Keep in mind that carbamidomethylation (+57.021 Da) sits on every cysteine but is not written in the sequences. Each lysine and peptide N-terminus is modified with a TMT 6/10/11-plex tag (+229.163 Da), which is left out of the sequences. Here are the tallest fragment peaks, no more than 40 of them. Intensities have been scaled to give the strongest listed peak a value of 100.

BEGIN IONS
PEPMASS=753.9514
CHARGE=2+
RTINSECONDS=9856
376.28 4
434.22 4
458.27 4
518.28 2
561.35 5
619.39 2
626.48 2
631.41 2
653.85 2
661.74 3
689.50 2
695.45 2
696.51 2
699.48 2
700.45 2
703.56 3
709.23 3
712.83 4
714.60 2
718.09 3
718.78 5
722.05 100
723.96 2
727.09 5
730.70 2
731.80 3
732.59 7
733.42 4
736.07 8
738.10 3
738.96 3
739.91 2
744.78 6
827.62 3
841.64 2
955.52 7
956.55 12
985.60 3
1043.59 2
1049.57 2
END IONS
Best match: LDAM[Oxidation]SLLAAK [90%]
Modifications: oxidation on M4
Elemental formula: C61[13C]8H121N13[15N]2O19S
Calculated mass: 1505.8893 Da
Intensity explained: 6%
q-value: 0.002
Measured neutral mass: 1505.888 Da
Assigned peaks:
mz,ion
376.28,y1
458.27,b2
518.28,y3
631.41,y4
1049.57,y8

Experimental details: Derived from Mus musculus. Protease for the digest: trypsin. Run on Orbitrap Fusion Lumos, fragmented with CID. Expect fragment mass errors of up to 0.5 m/z.